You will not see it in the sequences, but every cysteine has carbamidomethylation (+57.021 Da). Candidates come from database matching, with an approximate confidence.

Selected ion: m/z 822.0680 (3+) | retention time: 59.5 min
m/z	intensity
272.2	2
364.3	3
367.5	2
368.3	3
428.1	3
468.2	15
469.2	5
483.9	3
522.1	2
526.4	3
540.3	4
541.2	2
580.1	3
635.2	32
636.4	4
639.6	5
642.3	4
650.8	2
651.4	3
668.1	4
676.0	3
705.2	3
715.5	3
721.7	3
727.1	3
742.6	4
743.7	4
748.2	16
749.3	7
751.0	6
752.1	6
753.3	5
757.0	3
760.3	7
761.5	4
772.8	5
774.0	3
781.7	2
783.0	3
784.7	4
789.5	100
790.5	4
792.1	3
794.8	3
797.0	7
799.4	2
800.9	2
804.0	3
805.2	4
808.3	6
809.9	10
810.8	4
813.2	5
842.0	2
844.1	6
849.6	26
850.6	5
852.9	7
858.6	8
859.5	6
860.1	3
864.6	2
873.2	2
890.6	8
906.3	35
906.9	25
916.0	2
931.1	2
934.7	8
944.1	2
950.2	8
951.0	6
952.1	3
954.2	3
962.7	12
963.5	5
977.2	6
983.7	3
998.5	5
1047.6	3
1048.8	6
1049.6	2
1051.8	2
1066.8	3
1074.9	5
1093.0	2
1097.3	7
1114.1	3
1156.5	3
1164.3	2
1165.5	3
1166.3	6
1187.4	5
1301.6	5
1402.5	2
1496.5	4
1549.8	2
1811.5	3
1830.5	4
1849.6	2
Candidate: GPAAATAGYGCPLLSDLTLS[+79.9663]PVPR
Estimated probability: 0.98
Mods: phosphorylation on S20
Elemental formula: C105H171N28O36PS
Calculated mass: 2463.1869 Da
Bond coverage: 8 of 23
From protein: Transcription factor Gibbin (Ahdc1, Q6PAL7)
Protein positions: 1521-1544
Measured neutral mass: 2463.182 Da
Order taken from the database: G1-A7, G8-Y9, G10-C11, P12-L13, L14-T18, P21-V22, P23-R24
Fragment matches: y(2) at 272.2; y(4) at 468.2; y(5) at 635.2; y(6) at 748.2; y(15)^2 at 852.9; b(7) at 540.3; b(9) at 760.3; b(11) at 977.2; b(13) at 1187.4; b(18)^2 at 858.6; y(8)-H3PO4 at 864.6; y(14)-H3PO4 at 1549.8; y(15)-H3PO4^2 at 804.0; b(19)-H2O^2 at 906.3; y(7) or b(18)-H2O^2 at 849.6; y(17)^2 or y(8) at 962.7; precursor-H3PO4^3 at 789.5; y(6) M+1 at 749.3

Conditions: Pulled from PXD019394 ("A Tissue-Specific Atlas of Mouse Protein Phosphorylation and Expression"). Sample source (organism): Mus musculus. The digesting enzyme was trypsin. Data were collected with CID fragmentation on LTQ Orbitrap. The fragment scans are low resolution (about ±0.5 m/z).